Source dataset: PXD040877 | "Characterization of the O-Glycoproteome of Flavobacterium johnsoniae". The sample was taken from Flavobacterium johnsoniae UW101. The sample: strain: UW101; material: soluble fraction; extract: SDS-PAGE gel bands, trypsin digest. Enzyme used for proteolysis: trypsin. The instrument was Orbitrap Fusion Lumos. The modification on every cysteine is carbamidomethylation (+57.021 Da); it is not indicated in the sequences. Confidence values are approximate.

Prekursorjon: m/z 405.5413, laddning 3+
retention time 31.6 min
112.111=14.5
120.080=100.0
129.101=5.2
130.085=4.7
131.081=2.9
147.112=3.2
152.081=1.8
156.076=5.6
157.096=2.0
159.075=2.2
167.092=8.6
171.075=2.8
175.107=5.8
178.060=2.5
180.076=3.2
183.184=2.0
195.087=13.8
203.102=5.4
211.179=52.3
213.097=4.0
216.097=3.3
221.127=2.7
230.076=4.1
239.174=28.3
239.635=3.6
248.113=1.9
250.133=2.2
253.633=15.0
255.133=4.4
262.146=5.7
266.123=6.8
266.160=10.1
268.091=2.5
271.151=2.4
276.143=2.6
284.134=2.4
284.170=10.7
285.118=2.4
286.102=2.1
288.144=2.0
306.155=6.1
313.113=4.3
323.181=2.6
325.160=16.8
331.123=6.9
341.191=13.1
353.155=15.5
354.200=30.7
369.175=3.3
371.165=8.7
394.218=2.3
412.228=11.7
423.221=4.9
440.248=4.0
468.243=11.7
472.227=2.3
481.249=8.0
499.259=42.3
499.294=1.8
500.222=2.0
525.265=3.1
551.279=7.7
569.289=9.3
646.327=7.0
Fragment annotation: y1 at 147.112; y2 at 284.170; y3 at 341.191; y4 at 412.228; y5 at 499.259; y5++ at 250.133; y6 at 646.327; b2 at 239.174; b3 at 354.200; b4 at 468.243; b5 at 569.289; y1-H2O at 129.101; y1-NH3 at 130.085; y2-H2O at 266.160; y3-H2O at 323.181; y4-H2O at 394.218; y5-H2O at 481.249; b5-H2O at 551.279; a2 at 211.179; a4 at 440.248; internal-SA-CO at 131.081; internal-SA at 159.075; internal-GH-CO at 167.092; internal-GH at 195.087; internal-NT at 216.097; internal-DN at 230.076; internal-AGH at 266.123; internal-DNT-H2O at 313.113; internal-DNT at 331.123; internal-SAGH at 353.155; F immonium at 120.080
Ranked matches:
1. (+26.02)-VLDNTFSAGHK (0.90)
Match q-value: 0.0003
Protein: Elongation factor P (efp, A5FFT9)
Position in protein: 49-59
Taxon: Flavobacterium johnsoniae
Neutral mass: 1213.602 Da
Order not shown by the fragments: V1-L2